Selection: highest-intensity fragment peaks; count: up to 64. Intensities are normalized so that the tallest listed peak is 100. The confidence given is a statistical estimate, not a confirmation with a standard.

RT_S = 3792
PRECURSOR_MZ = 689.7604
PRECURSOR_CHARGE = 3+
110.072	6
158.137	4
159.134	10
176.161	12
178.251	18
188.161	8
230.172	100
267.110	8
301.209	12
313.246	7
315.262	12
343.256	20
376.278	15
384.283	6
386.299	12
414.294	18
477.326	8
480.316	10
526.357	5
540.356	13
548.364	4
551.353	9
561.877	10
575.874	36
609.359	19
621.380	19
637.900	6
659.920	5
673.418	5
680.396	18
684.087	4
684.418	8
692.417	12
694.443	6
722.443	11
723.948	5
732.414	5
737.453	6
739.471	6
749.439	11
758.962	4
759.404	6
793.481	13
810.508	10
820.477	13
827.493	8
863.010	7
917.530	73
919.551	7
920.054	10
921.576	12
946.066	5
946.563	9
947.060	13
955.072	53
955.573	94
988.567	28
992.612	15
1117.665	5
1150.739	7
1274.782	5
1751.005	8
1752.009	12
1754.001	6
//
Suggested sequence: [TMT6plex]-LHELK[TMT6plex]PAQGSTK[TMT6plex]A (prob. 0.70); [TMT6plex]-LHELK[TMT6plex]APQGSTK[TMT6plex]A (prob. 0.30)
These differ by one swap of neighbours.
Neutral mass: 2066.259 Da
Identified fragments, taking the likeliest candidate: whole tag 230.17; y8 988.57; b1 343.26; b3 609.36; b5 2+ 540.36; y6 820.48; a1 315.26; y5 692.42; b4 722.44; b2 480.32; parent-NH3 3+ isotope 684.42; y12 2+ 863.01; imm. H 110.07; y9 2+ 673.42; y3 548.36; parent-NH3 3+ 684.09

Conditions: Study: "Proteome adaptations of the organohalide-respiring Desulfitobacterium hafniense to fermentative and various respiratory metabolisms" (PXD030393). This one is from Desulfitobacterium hafniense DCB-2. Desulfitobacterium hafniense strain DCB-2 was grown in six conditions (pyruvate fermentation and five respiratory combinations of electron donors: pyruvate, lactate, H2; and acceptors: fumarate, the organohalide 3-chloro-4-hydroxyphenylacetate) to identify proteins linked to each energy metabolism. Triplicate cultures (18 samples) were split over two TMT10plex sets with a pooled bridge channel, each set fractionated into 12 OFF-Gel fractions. The proteins were cleaved with trypsin. These are HCD spectra acquired on Orbitrap Fusion Lumos.